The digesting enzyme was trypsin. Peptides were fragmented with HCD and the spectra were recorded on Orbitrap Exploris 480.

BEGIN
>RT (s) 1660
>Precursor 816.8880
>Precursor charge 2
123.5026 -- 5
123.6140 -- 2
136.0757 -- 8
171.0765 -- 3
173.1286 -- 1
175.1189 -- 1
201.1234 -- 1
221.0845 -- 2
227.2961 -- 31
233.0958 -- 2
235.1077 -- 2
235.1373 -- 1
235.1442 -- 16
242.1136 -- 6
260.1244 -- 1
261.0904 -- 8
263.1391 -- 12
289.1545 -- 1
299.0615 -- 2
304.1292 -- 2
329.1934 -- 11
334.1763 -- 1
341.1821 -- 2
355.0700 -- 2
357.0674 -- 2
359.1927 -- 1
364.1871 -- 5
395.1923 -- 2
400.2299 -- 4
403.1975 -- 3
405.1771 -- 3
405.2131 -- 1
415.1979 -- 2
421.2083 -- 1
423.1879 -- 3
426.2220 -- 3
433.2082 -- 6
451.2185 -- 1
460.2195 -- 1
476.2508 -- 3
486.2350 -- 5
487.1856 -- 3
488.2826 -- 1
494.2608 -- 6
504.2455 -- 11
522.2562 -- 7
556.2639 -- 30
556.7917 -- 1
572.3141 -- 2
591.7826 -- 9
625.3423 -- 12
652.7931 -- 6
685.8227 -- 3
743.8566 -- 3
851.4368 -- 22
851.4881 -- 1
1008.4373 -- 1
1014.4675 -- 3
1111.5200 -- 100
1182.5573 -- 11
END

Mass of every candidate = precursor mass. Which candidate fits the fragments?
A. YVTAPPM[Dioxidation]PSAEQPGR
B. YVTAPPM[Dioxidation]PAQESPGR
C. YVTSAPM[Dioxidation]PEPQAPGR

YVTSAPM[Dioxidation]PEPQAPGR, candidate C. Matches among the b and y ions: 6 for A, 6 for B and 17 for C.

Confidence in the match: 90%
Peak annotations: 1111.52: y10, 556.26: y10++, 851.44: y8, 235.14: a2, 263.14: b2, 625.34: y6, 329.19: y3, 504.25: b5-H2O, 1182.56: y11, 591.78: y11++, 136.08: imm(Y), 261.09: PM[Dioxidation] internal, 522.26: b5, 494.26: a5, 433.21: b4-H2O, 242.11: TSA-H2O internal, 364.19: b3, 400.23: y4, 685.82: y13++, 426.22: y8++, 1014.47: y9, 487.19: PM[Dioxidation]PE internal, 233.10: PM[Dioxidation]-CO internal, 201.12: VT internal, 1008.44: b9, 260.12: TSA internal, 451.22: b4, 359.19: VTSA internal, 175.12: y1, 173.13: VT-CO internal